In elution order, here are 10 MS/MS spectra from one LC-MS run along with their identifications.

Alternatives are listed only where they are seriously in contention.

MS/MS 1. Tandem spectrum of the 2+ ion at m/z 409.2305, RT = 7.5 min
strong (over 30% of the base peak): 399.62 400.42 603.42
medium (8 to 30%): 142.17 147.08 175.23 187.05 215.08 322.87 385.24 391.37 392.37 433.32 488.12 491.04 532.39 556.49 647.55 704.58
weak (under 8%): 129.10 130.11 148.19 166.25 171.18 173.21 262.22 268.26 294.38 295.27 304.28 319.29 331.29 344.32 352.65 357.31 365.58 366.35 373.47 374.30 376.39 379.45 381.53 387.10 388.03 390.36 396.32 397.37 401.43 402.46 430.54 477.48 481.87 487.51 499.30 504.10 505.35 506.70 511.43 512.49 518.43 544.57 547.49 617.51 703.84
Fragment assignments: y1 = 175.23; a2 = 187.05; b2 = 215.08; y2 = 262.22; b3-H2O = 268.26; y3 = 319.29; b4 = 385.24; parent-H2O++ = 400.42; y4 = 433.32; b5 = 499.30; y5 = 532.39; b6 = 556.49; y6 = 603.42; y7 = 704.58
Shortlist: {"ITAVNGSR": "near certain, 99%"}
Matched intensity: 46% | Residues the ladder does not order: none

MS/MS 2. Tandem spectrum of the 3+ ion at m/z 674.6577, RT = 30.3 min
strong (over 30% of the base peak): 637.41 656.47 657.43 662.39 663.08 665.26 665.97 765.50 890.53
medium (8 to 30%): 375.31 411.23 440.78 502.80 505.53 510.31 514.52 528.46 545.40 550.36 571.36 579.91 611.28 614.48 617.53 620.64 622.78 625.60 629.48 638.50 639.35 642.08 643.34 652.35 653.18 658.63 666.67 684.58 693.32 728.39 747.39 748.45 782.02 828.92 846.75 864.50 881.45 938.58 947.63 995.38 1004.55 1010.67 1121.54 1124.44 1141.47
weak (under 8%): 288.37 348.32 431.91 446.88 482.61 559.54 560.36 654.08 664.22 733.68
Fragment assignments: y4 = 348.32; b10-H2O++ = 505.53; b10++ = 514.52; y6 = 550.36; b11++ = 579.91; b12++ = 629.48; y7 = 637.41; y7 M+1 = 638.50; b13-H2O++ = 684.58; b13++ = 693.32; y14++ = 733.68; y8-H2O = 747.39; y8-NH3 = 748.45; y8 = 765.50; y9 = 864.50; b9-NH3 or y18-H2O++ = 881.45; y18++ = 890.53; b19++ or y19-H2O++ = 938.58; y19++ = 947.63; y10 = 995.38; y11 = 1124.44
Shortlist: {"QNSGGLNKVEMVQSSDGSGK": "near certain, 99%"}
Matched intensity: 30% | Residues the ladder does not order: S3-L6, N7-V9, S15-D16, G17-K20

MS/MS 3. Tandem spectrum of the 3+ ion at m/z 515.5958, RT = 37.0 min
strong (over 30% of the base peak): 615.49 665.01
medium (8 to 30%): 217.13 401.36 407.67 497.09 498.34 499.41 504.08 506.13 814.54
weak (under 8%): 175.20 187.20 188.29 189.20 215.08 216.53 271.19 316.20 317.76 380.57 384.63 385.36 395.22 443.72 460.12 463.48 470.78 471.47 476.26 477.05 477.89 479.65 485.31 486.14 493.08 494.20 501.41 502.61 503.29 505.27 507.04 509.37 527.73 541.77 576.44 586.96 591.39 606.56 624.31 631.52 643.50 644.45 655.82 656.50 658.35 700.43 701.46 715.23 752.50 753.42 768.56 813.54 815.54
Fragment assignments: a2 = 189.20; b2 = 217.13; b3 = 316.20; y8++ = 470.78; b9++ = 485.31; b5 = 504.08; b5 M+1 = 505.27; b10++ = 541.77; y5 = 576.44; y10++ = 586.96; y11++ = 615.49; y12++ = 665.01
Shortlist: {"SEVGMTHNILTNTK": "near certain, 99%"}
Matched intensity: 48% | Residues the ladder does not order: S1-E2, H7-I9, T11-K14

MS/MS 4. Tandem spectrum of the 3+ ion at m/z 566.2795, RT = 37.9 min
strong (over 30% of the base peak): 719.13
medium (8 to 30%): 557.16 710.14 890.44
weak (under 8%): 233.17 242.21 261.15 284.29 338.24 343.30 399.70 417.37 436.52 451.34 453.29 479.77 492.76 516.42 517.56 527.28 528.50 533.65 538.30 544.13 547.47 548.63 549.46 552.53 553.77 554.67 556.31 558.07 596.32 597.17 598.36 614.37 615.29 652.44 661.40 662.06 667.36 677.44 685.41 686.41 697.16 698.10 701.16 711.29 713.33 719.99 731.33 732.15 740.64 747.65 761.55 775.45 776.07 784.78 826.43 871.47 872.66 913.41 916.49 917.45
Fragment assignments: b2 = 261.15; y2 = 284.29; y8++ = 436.52; y10++ = 528.50; y5 = 614.37; y5 M+1 = 615.29; y12++ = 661.40; y6 = 685.41; y6 M+1 = 686.41; y13-H2O++ = 710.14; y13++ = 719.13; y14++ = 775.45; b7 = 826.43; y8 = 871.47; y8 M+1 = 872.66
Shortlist: {"FIDEHAISVASQDHK": "near certain, 99%"}
Matched intensity: 46% | Residues the ladder does not order: E4-H5, A6-I7, S8-V9, S11-D13, H14-K15

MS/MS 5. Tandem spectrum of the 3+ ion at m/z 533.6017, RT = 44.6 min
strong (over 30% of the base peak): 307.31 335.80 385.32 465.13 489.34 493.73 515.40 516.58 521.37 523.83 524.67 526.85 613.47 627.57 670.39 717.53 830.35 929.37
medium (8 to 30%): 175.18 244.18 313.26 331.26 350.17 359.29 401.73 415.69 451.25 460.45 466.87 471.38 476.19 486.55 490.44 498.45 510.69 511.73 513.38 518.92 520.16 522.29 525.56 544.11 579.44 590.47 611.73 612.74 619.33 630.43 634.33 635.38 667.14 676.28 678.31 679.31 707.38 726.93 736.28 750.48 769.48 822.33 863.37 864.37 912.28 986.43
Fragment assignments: y5++ = 307.31; y6++ = 335.80; y7++ = 385.32; b6++ = 415.69; b7++ = 465.13; y8++ = 466.87; a4 = 476.19; b8++ = 493.73; y5 = 613.47; y6 = 670.39; b12++ = 726.93; y7 = 769.48; b6 = 830.35; b7 = 929.37; b8 = 986.43
Shortlist: {"LNEM(+15.99)YYVGPIQQK": "very likely, 90%"}
Matched intensity: 42% | Residues the ladder does not order: L1-Y5, P9-Q12

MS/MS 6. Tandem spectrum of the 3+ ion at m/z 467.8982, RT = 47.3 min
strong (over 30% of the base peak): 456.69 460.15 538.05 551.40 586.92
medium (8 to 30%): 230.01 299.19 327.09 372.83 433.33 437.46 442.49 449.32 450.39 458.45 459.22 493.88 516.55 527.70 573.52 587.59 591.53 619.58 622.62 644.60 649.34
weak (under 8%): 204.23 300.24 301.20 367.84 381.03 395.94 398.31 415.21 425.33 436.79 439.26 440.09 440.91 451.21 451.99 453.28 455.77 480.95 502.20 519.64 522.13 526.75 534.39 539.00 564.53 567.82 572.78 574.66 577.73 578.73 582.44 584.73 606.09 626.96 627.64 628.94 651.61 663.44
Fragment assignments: b2 = 230.01; b3 = 301.20; y6++ = 372.83; y3 = 425.33; y7++ = 437.46; y8++ = 493.88; y9++ = 551.40; y10++ = 586.92; y11++ = 644.60
Shortlist: {"NDADLEGYVIHR": "near certain, 98%"}
Matched intensity: 23% | Residues the ladder does not order: G7-V9, I10-R12

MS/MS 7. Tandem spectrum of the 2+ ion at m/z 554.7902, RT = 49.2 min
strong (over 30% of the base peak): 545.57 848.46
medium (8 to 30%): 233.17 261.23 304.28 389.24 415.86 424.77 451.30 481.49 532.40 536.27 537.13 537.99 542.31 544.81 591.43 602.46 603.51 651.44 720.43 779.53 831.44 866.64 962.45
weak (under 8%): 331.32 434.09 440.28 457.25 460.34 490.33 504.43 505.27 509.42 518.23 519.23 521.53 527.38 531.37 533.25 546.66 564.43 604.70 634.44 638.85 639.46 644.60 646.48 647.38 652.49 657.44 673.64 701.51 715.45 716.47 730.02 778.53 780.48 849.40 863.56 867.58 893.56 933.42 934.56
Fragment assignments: a2 = 233.17; b2 = 261.23; y3 = 331.32; b3 = 389.24; y7-H2O++ = 415.86; y7++ = 424.77; y4 = 460.34; y8++ = 481.49; a4 = 490.33; b4 = 518.23; parent-H2O++ = 545.57; y5 = 591.43; y6 = 720.43; b6 = 778.53; b7-H2O or y7-NH3 = 831.44; y7 = 848.46; b7 = 849.40; b8 = 962.45
Shortlist: {"FIQEMEALK": "near certain, 99%"}
Matched intensity: 49% | Residues the ladder does not order: none

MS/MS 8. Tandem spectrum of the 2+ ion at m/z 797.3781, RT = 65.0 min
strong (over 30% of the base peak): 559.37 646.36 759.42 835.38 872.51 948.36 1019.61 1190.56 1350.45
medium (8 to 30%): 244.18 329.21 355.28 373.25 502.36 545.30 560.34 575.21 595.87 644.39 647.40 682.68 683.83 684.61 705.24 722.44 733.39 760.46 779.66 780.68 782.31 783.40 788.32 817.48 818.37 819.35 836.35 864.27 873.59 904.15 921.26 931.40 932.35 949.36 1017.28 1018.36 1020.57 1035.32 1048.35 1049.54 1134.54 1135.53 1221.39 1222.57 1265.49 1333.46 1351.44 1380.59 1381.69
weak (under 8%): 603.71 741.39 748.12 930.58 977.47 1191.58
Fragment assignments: y2 = 244.18; b3 = 329.21; y3-H2O = 355.28; y3 = 373.25; y4 = 502.36; y5 = 559.37; y5 M+1 = 560.34; b5 = 575.21; y6 = 646.36; y6 M+1 = 647.40; b6-NH3 = 705.24; b6 = 722.44; y7-H2O = 741.39; y13++ = 748.12; y7 = 759.42; y7 M+1 = 760.46; parent-H2O++ = 788.32; b7-H2O = 817.48; b7-NH3 = 818.37; b7-NH3 M+1 = 819.35; b7 = 835.38; b7 M+1 = 836.35; y8 = 872.51; y8 M+1 = 873.59; b8-H2O = 930.58; b8-NH3 = 931.40; b8-NH3 M+1 = 932.35; b8 = 948.36; b8 M+1 = 949.36; y9 = 1019.61; y9 M+1 = 1020.57; b9 = 1035.32; y10 = 1134.54; y10 M+1 = 1135.53; b11 = 1221.39; b11 M+1 = 1222.57; y11 = 1265.49; b12 = 1350.45; b12 M+1 = 1351.44; y12 = 1380.59; y12 M+1 = 1381.69
Shortlist: {"VNDMDFILSGEEPK": "near certain, 99%"}
Matched intensity: 73% | Taxon: Magallana gigas | Residues the ladder does not order: P13-K14

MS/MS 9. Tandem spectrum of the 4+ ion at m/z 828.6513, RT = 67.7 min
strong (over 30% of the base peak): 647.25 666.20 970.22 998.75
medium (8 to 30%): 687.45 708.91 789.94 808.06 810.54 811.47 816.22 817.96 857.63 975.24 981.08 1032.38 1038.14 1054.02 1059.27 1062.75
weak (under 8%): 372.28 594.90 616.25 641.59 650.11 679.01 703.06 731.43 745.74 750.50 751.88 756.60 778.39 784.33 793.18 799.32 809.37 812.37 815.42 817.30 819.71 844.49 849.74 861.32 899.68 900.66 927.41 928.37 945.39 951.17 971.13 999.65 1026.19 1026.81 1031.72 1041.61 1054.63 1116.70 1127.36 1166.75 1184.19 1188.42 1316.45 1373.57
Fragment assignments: b4 = 372.28; b6 = 616.25; y16+++ = 647.25; y17+++ = 666.20; b13++ = 687.45; y18+++ = 708.91; b7 = 731.43; y20+++ = 789.94; y13++ = 808.06; b8 = 844.49; y14++ = 857.63; b9-H2O = 927.41; b9 = 945.39; y16++ = 970.22; y25+++ = 981.08; y17++ = 998.75; y27+++ = 1038.14; b10 = 1059.27; y18++ = 1062.75; y20++ = 1184.19; b11 = 1188.42; b13 = 1373.57
Shortlist: {"TVGNPFDLTNEQGPQVDQEQTDKIM(+15.99)SYIK": "very likely, 90%"}
Matched intensity: 62% | Residues the ladder does not order: T1-V2, G3-N4, P5-F6, P14-Q15, D17-K29

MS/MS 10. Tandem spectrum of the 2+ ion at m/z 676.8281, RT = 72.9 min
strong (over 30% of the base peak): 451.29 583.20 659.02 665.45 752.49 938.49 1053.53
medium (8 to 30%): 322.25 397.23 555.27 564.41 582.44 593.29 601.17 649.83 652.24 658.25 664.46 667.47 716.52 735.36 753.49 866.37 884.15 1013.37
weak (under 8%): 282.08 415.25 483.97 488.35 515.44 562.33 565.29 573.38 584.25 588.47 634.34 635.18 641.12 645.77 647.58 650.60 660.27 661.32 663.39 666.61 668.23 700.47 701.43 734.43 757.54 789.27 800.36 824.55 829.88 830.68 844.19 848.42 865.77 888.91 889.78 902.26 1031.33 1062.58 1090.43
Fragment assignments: y2 = 322.25; b4-H2O = 397.23; b4 = 415.25; y3 = 451.29; y4 = 564.41; y4 M+1 = 565.29; b5 = 601.17; y5 = 665.45; y5 M+1 = 666.61; y6-H2O = 734.43; y6-NH3 = 735.36; y6 = 752.49; y6 M+1 = 753.49; b7 = 789.27; y7 = 938.49; y8 = 1053.53
Shortlist: {"EGIDWSTIEFR": "near certain, 99%"}
Matched intensity: 47% | Residues the ladder does not order: E1-I3, F10-R11

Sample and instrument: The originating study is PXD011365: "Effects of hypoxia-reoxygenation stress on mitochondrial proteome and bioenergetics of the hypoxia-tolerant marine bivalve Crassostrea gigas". The sample was obtained from Magallana gigas. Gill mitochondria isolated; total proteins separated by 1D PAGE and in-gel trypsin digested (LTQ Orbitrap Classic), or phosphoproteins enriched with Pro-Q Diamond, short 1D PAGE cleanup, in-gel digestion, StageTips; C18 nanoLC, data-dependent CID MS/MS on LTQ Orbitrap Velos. The sample: material: gill mitochondria. Proteolysis was carried out with trypsin. Fragmentation technique: CID. Fragment masses are of low resolution, good to about 0.5 m/z.